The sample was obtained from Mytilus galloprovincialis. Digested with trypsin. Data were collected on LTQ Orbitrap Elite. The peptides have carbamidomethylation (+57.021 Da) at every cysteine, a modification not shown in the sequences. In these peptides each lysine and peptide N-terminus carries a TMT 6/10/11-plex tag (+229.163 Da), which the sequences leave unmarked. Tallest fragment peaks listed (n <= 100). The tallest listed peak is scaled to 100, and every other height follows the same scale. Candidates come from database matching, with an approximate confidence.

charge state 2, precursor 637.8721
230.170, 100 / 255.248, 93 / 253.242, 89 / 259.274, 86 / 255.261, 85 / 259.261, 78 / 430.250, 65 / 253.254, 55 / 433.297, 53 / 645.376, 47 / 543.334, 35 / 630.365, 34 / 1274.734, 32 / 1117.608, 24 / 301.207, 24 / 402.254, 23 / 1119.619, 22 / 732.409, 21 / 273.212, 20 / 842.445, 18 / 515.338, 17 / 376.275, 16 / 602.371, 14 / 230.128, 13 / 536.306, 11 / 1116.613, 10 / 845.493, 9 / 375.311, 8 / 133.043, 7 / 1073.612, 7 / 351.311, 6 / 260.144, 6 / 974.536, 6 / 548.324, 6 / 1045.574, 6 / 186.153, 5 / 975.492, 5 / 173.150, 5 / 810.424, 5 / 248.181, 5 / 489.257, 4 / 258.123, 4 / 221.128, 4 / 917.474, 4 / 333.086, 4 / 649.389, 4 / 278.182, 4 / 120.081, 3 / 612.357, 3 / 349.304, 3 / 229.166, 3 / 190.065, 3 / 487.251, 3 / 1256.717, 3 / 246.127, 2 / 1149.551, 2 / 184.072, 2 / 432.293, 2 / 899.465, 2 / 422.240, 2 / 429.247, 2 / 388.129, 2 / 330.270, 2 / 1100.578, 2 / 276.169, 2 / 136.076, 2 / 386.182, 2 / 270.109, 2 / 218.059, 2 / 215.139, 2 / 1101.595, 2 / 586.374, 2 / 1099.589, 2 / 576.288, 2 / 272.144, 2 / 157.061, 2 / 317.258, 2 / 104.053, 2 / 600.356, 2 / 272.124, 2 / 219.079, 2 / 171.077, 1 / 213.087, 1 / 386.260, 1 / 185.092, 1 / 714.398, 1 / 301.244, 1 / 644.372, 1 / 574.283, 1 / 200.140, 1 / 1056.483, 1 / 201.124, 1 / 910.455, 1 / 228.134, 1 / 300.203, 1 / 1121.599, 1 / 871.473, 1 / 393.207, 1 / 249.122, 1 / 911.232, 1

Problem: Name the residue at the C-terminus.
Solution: The residue is lysine (K).

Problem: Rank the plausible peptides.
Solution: AELSPDGK
Estimated confidence: 0.99

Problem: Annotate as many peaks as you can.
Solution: whole tag (230.170) | internal PDG (270.109) | a(1) (273.212) | b(1) (301.207) | y(1) (376.275) | a(2) (402.254) | b(2) (430.250) | y(2) (433.297) | a(3) (515.338) | b(3) (543.334) | y(3) (548.324) | a(4) (602.371) | b(4)-H2O (612.357) | b(4) (630.365) | y(4) (645.376) | y(5)-H2O (714.398) | y(5) (732.409) | b(6) (842.445) | y(6) (845.493) | a(7) (871.473) | b(7) (899.465) | y(7) (974.536) | prec (1274.734)